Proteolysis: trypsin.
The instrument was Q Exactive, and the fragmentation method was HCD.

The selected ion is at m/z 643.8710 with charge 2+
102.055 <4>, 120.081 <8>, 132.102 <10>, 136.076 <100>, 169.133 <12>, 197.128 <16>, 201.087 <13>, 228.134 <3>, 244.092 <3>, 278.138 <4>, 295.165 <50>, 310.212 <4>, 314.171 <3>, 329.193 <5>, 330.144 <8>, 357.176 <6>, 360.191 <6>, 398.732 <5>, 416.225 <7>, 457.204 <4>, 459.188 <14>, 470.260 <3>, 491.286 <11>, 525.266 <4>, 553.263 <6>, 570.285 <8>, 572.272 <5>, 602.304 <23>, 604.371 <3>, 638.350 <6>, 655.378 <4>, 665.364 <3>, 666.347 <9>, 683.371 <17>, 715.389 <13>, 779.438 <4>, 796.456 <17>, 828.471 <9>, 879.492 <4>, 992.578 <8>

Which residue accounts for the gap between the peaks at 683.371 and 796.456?
Gap 113.085: leucine or isoleucine (L/I), residue mass 113.084.

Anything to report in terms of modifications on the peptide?
No, none.

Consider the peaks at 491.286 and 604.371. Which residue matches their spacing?
It works out to 113.085, which fits leucine or isoleucine (L/I) (residue mass 113.084).

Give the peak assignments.
102.055 is immonium E, 132.102 is y1, 136.076 is immonium Y, 169.133 is internal PV-CO, 197.128 is internal PV, 228.134 is b3, 244.092 is internal NE, 295.165 is y2, 310.212 is internal LPV, 357.176 is internal NEI, 360.191 is internal PVY, 470.260 is internal NEIL, 491.286 is y4, 553.263 is b6-NH3, 570.285 is b6, 604.371 is y5, 655.378 is a7, 665.364 is b7-H2O, 666.347 is b7-NH3, 683.371 is b7, 796.456 is b8, 992.578 is b10

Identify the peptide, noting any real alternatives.
IGGVNEILPVYL 99%

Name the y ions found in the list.
y1, y2, y4 and y5.

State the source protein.
Mitochondrial enolase superfamily member 1 (PSYICH_LOCUS1405, A0A9P0G2T3), residues 432 to 443.